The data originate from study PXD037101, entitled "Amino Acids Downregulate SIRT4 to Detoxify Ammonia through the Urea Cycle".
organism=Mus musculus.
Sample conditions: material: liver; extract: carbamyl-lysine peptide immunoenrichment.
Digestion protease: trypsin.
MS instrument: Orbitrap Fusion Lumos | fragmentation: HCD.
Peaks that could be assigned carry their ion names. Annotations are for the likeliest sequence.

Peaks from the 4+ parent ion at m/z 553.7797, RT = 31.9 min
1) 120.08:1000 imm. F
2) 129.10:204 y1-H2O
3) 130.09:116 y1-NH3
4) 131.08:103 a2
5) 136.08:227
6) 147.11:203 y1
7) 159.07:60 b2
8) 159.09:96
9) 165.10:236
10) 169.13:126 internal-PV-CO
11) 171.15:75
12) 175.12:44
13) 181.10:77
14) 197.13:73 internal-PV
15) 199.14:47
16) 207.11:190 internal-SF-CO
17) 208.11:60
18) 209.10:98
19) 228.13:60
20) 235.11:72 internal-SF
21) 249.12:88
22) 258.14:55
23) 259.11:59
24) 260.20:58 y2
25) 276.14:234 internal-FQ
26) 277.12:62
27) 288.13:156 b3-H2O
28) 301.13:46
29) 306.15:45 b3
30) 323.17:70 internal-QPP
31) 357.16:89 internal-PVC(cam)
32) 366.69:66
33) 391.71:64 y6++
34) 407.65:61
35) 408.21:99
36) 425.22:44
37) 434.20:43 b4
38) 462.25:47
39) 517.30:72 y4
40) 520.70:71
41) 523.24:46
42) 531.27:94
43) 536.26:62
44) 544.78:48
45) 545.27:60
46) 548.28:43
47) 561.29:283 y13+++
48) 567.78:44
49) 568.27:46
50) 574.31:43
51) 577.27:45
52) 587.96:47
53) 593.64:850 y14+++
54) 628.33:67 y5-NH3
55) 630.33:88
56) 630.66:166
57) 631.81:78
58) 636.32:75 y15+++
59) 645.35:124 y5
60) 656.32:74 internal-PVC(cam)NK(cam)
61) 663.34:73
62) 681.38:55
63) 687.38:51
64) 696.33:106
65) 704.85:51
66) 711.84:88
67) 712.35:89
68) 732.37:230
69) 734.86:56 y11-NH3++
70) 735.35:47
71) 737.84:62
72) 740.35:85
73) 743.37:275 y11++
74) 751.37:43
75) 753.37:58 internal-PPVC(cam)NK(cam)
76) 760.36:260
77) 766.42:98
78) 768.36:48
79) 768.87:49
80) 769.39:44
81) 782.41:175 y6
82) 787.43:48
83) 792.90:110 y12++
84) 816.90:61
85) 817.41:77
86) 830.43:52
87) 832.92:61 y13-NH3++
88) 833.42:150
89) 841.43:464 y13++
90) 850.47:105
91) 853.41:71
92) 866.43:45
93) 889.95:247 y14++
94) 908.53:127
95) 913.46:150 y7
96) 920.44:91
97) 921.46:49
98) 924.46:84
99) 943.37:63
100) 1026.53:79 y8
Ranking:
1) ASFQPPVC(cam)NK(cam)LMHQEQLK 0.70
Observed mass: 2211.090 Da